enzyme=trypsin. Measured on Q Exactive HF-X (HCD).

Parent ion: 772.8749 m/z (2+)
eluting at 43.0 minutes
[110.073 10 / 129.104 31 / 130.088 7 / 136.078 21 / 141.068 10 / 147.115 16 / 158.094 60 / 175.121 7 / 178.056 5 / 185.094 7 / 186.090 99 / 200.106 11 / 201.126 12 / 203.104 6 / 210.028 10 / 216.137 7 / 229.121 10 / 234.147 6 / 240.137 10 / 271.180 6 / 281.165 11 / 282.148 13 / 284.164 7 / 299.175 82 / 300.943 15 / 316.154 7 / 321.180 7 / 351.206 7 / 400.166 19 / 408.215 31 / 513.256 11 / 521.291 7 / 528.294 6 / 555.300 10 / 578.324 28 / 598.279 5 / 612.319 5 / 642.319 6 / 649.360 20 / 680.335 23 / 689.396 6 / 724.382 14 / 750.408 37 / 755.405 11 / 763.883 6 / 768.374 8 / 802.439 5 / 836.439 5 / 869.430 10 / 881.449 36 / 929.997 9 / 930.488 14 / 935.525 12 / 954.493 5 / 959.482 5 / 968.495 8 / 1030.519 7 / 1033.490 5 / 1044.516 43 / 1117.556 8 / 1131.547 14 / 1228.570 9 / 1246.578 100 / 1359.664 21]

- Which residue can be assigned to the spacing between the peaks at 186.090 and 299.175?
  Gap: 113.085 | Match: leucine or isoleucine (L/I) | Residue mass: 113.084

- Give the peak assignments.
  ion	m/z
y1	147.115
y2	234.147
y3	321.180
y4	408.215
y6	578.324
y7	649.360
y8	750.408
y9	881.449
y10	1044.516
y11	1131.547
y12	1246.578
y13	1359.664
y13^2	680.335
b2	186.090
b3	299.175
y1-H2O	129.104
y1-NH3	130.088
y2-H2O	216.137
y12-H2O	1228.570
b3-H2O	281.165
b3-NH3	282.148
a2	158.094
a3	271.180
IS internal	201.126
LN[+0.9840] internal	229.121
LN[+0.9840]S internal	316.154
imm Y	136.078

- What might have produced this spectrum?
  {"NALN[+0.9840]SYMTAGISSSK": "very high, 99%"}

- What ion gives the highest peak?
  It is y12 at m/z 1246.578: the last 12 residues (NSYMTAGISSSK), charge 1+.

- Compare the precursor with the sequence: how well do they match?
  m/z calculated: 772.8667. Resulting error: +10.6 ppm.

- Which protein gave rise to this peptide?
  Foldase protein PrsA (prsA, A0AB35FX26, Leuconostoc gelidum), residues 288 to 302; number of other genes with the same peptide: 1.

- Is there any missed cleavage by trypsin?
  None.